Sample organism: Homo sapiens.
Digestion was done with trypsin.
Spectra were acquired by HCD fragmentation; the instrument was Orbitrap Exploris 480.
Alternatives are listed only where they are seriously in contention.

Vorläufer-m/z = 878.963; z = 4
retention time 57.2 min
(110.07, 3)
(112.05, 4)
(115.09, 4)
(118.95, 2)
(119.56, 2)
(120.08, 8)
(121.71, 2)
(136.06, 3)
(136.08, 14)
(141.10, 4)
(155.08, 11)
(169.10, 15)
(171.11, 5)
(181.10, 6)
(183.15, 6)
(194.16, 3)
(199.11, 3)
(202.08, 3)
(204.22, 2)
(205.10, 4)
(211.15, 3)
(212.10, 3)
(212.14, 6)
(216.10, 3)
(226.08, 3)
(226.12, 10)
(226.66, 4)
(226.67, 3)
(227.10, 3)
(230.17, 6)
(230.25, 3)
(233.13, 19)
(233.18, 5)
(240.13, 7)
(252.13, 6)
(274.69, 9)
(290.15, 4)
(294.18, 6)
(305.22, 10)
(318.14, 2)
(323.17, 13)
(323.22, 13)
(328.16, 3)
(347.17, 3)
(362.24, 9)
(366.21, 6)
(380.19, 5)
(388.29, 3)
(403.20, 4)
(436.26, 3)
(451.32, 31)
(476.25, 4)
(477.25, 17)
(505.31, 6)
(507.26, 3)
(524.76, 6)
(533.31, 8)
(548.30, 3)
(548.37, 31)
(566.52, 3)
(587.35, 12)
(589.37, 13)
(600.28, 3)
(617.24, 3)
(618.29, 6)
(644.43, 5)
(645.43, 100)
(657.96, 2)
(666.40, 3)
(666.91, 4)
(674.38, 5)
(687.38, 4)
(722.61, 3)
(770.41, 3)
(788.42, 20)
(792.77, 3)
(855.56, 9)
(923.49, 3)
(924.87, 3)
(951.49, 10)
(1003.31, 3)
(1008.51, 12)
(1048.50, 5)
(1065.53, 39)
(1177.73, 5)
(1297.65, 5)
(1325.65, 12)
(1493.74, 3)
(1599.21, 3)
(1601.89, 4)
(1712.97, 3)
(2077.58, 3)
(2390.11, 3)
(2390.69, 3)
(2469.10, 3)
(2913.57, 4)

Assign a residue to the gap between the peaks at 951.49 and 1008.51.
With a residue mass of 57.02, glycine (G) matches the gap of 57.02.

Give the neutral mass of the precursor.
Using (m/z − 1.00728) × 4, the mass is 3511.823 Da.

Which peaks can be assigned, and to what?
* 451.32 = y(1)
* 548.37 = y(2)
* 274.69 = y(2)^2
* 645.43 = y(3)
* 323.22 = y(3)^2
* 855.56 = y(5)
* 1177.73 = y(8)
* 589.37 = y(8)^2
* 666.40 = y(10)^2
* 362.24 = b(1)
* 587.35 = b(3)
* 674.38 = b(4)
* 788.42 = b(5)
* 951.49 = b(6)
* 1008.51 = b(7)
* 1065.53 = b(8)
* 1325.65 = b(10)
* 1493.74 = b(12)
* 770.41 = b(5)-18
* 1048.50 = b(8)-17
* 923.49 = a(6)
* 1297.65 = a(10)
* 141.10 = internal-PA-28
* 155.08 = internal-GP
* 169.10 = internal-PA
* 171.11 = internal-PT-28
* 181.10 = internal-PT-18
* 183.15 = internal-PL-28
* 199.11 = internal-PT
* 202.08 = internal-SN
* 205.10 = internal-FG
* 211.15 = internal-PL
* 212.10 = internal-GGP
* 216.10 = internal-QS
* 226.12 = internal-PQ
* 240.13 = internal-PAA
* 252.13 = internal-PGP
* 318.14 = internal-GPY
* 323.17 = internal-PPQ
* 380.19 = internal-QPGP
* 403.20 = internal-YPAA
* 436.26 = internal-PQPL
* 477.25 = internal-PGPPQ
* 533.31 = internal-PPQPL
* 618.29 = internal-PTFGSQ
* 120.08 = imm F
* 136.08 = imm Y
* 305.22 = intact tag
* 666.91 = y(10)^2 iso1

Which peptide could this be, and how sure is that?
(+304.21)-GPQSNYGGPYPAAPTFGSQPGPPQPLPPK(+304.21) 99%

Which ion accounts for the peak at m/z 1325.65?
Peak at m/z 1325.65, assigned b(10): the first 10 residues (GPQSNYGGPY), charge 1+.

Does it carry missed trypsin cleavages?
None were missed.

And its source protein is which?
Protein transport protein Sec24C (SEC24C, P53992), residues 291 to 319.